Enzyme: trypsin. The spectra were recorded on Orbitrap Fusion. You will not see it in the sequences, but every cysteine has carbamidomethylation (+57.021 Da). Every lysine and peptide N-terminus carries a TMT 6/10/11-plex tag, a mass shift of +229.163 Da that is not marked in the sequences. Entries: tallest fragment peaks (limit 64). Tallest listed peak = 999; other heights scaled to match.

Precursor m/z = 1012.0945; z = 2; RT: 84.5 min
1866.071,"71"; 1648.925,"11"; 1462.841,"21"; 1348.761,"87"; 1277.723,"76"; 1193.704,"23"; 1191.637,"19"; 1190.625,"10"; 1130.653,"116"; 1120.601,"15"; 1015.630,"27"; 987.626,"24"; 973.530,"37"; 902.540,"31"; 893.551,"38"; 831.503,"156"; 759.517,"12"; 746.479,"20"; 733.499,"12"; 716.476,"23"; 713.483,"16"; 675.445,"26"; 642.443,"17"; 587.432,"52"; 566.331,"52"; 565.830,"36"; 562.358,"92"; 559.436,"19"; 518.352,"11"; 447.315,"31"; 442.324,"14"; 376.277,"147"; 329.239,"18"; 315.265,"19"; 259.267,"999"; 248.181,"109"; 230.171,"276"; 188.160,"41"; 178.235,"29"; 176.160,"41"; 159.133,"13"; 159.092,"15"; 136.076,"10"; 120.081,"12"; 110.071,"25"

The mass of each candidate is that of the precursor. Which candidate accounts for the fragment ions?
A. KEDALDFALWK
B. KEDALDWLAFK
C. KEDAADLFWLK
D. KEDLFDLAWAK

A, peptide KEDALDFALWK.

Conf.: 0.99
Fragment assignments:
120.081	imm. F
159.092	imm. W
230.171	tag ion
376.277	y1
559.436	a1
562.358	y2
565.830	b6 2+
587.432	b1
675.445	y3
716.476	b2
746.479	y4
831.503	b3
893.551	y5
902.540	b4
987.626	a5
1015.630	b5
1130.653	b6
1277.723	b7
1348.761	b8